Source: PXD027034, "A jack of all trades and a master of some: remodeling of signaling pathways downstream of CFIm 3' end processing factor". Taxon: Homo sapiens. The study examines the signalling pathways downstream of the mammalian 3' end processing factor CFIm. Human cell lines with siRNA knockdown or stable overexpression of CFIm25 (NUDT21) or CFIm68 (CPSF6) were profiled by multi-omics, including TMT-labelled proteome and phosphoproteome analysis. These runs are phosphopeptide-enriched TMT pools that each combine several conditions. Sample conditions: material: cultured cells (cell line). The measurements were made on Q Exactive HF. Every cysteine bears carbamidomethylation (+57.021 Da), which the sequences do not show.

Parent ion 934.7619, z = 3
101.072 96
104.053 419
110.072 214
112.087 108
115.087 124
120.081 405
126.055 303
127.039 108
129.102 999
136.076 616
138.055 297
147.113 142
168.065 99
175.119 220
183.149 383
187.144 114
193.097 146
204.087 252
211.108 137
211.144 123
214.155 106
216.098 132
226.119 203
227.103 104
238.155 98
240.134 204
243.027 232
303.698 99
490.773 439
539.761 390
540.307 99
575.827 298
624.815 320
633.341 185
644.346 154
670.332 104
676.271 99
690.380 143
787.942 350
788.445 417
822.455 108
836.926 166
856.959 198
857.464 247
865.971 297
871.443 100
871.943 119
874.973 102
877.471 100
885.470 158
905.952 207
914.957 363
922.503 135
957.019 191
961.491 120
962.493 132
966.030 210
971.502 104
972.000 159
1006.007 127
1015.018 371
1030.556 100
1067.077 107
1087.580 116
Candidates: not identified